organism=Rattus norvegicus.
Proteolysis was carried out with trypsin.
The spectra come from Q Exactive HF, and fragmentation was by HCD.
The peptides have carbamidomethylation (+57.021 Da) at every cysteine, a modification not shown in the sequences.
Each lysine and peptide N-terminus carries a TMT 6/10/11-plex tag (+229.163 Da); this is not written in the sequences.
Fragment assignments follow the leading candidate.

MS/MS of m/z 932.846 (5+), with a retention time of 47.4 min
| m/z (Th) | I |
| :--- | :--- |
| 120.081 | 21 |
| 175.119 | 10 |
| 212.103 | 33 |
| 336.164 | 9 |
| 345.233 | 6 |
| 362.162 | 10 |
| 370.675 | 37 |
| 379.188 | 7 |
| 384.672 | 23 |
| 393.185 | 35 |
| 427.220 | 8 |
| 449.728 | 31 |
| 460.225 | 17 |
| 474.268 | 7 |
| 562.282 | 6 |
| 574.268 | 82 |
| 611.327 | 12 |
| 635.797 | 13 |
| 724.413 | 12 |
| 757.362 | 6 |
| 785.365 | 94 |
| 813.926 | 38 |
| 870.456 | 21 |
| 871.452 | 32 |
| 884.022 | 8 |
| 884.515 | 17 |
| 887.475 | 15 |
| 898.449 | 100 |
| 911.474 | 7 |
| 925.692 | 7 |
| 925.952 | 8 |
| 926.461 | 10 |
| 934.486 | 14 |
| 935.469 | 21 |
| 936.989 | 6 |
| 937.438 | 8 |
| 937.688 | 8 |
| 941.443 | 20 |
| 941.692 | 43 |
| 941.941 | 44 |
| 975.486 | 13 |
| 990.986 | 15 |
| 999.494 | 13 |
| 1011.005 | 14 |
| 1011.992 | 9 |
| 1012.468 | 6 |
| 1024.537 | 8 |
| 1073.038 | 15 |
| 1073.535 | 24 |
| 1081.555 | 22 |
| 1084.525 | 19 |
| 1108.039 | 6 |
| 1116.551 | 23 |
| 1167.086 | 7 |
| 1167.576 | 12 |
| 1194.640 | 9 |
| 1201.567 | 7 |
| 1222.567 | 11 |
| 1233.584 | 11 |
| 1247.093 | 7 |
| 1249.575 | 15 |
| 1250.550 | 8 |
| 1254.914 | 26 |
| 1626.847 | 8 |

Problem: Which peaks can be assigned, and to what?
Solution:
- 120.08: immonium F
- 175.12: y1
- 212.10: int. NP
- 460.23: b2
- 474.27: y4
- 574.27: b3
- 611.33: y5
- 724.41: y6
- 785.37: b5
- 813.93: y14++
- 870.46: y7-NH3
- 887.48: y7
- 898.45: b6
- 926.46: y16-H2O++
- 935.47: y16++
- 975.49: b15++
- 990.99: y17-NH3++
- 999.49: y17++
- 1011.01: b16++
- 1024.54: y8
- 1073.04: y18++
- 1073.54: y18++ isotope
- 1081.56: y9
- 1084.53: b17++
- 1108.04: y19-NH3++
- 1116.55: y19++
- 1194.64: y10
- 1222.57: y31+++
- 1247.09: y21++
- 1249.58: b20-H2O++
- 1254.91: y32+++
- 1626.85: y14

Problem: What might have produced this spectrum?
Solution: DDNPNLPPFQRPEAEAM[Oxidation]CTSFQENPTSFLGHYLHEVAR (high, 99%)

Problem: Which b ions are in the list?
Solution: b2, b3, b5, b6, b15, b16 and b17.

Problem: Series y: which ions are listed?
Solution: y1, y4, y5, y6, y7, y8, y9, y10, y14, y16, y17, y18, y19, y21, y31 and y32.

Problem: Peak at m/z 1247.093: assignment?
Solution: The ion at m/z 1247.093 is y21++, corresponding to the last 21 residues (CTSFQENPTSFLGHYLHEVAR), charge 2+.

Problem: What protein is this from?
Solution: Albumin (Alb, P02770), residues 131 to 168.